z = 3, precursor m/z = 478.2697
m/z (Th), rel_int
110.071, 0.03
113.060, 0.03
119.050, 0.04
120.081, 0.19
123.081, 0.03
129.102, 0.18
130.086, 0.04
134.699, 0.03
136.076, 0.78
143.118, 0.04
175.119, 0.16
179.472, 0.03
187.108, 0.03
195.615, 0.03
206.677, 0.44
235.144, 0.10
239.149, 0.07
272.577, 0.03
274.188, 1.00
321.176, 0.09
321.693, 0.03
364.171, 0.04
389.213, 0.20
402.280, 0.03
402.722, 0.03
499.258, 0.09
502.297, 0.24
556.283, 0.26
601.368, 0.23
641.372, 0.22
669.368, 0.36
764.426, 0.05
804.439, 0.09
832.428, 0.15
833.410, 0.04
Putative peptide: VRQDGLYVLDVR (99%)
Chemical formula: C63H105N19O19; Theoretical neutral mass: 1431.7834 Da; Precursor error: +2.7 ppm; Bond coverage: 8 of 11; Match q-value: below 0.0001; Taxon: Pyrococcus furiosus; Measured neutral mass: 1431.787 Da; Residues the ladder does not order: V1-D4
Interpreted peaks:
y1	175.12
y2	274.19
y3	389.21
y4	502.30
y5	601.37
y6	764.43
b4	499.26
b5	556.28
b6	669.37
b7	832.43
b2-NH3	239.15
b2-NH3++	120.08
a6	641.37
a7	804.44
imm. Y	136.08

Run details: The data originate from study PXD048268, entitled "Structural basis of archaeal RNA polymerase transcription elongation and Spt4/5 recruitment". The sample under study is from Pyrococcus furiosus. Recorded for this sample: material: His-tag affinity eluate from cell lysate; genotype: His-tagged rpoD (RNA polymerase subunit D); treatment: pulldown bait: His-tagged RNA polymerase; time: 12 hours growth; medium: half-strength SME with yeast extract, peptone, pyruvate; setting: 95 °C, anaerobic. The proteins underwent trypsin digestion. Instrument | Q Exactive HF.